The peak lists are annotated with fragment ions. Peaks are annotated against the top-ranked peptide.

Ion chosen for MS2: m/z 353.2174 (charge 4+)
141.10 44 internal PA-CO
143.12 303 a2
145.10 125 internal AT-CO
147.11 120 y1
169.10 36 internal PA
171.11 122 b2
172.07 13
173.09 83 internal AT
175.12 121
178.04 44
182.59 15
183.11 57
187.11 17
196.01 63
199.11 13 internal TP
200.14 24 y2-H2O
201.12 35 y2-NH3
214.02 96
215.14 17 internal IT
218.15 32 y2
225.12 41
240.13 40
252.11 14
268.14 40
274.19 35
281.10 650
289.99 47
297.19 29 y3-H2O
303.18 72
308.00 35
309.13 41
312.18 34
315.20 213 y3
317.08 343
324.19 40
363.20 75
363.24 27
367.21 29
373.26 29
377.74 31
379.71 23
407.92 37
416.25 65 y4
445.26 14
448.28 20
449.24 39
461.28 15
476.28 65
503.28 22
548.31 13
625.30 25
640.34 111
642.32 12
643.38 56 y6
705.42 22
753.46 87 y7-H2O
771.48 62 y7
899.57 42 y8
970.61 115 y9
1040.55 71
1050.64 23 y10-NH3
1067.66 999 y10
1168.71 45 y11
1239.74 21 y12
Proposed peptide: AVATPAKKNITPAK
Reliability: confident
Mods: none
Precursor error: +0.2 ppm
Bonds covered: 11 of 13
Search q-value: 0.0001
Protein: Nucleolin (Ncl, P09405)
Organism: Mus musculus
Order not fixed by the main ion series: A1-V2, N9-I10

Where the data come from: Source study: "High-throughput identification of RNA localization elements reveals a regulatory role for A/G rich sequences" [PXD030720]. Taxonomy: Mus musculus. Experimental condition: material: RNA pull-down eluate from differentiated neuronal cell lysate; extract: desthiobiotinylated RNA affinity purification. Digestion of the proteins employed trypsin. Spectra were acquired on Q Exactive HF. Charge deconvolution was applied to those fragments whose charge was readable.